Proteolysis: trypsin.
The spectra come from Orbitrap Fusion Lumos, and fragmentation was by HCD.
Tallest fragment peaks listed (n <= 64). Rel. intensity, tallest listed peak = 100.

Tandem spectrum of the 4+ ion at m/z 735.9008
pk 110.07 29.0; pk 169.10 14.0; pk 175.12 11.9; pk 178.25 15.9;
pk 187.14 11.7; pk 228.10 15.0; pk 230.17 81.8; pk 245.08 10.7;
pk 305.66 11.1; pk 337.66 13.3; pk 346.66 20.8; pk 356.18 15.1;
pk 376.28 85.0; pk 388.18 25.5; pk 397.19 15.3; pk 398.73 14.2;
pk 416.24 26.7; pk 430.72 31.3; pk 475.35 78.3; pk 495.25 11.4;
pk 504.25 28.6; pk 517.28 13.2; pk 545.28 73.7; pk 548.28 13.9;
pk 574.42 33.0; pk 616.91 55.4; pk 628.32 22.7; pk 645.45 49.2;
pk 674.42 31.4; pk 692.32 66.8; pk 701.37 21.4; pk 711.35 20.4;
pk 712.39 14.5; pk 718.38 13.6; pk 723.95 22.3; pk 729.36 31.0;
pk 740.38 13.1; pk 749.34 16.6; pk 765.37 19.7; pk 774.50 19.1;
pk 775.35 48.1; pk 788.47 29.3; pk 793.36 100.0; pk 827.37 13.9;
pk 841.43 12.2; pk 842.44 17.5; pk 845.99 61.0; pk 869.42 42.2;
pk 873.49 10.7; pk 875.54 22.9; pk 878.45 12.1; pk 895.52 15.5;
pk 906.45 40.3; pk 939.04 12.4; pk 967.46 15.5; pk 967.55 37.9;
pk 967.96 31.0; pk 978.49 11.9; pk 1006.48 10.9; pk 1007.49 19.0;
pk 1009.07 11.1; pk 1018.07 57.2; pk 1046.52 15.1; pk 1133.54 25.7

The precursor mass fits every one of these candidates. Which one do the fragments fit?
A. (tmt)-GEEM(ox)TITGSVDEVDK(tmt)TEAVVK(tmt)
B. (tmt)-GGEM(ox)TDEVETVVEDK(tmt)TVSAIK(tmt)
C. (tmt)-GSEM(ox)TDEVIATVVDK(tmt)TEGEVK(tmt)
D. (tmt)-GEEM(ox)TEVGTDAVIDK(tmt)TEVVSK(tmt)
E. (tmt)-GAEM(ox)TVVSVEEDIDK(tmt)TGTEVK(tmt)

A, which is (tmt)-GEEM(ox)TITGSVDEVDK(tmt)TEAVVK(tmt). Matches among the b and y ions: 21 for A, 2 for B, 2 for C, 7 for D and 2 for E.

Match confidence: 99%
Peak identities:
  230.17 whole tag
  245.08 int. DE
  376.28 y1
  416.24 b2
  475.35 y2
  517.28 a3
  545.28 b3
  574.42 y3
  616.91 y7^2
  628.32 b4-CH4SO
  645.45 y4
  674.42 y8^2
  692.32 b4
  723.95 y9^2
  729.36 b5-CH4SO
  765.37 a5
  774.50 y5
  775.35 b5-H2O
  788.47 y10^2
  793.36 b5
  845.99 y11^2
  875.54 y6
  878.45 a6
  895.52 y12^2
  906.45 b6
  939.04 y13^2
  967.55 y14^2
  1007.49 b7
  1009.07 y15-H2O^2
  1018.07 y15^2
  1133.54 b9-H2O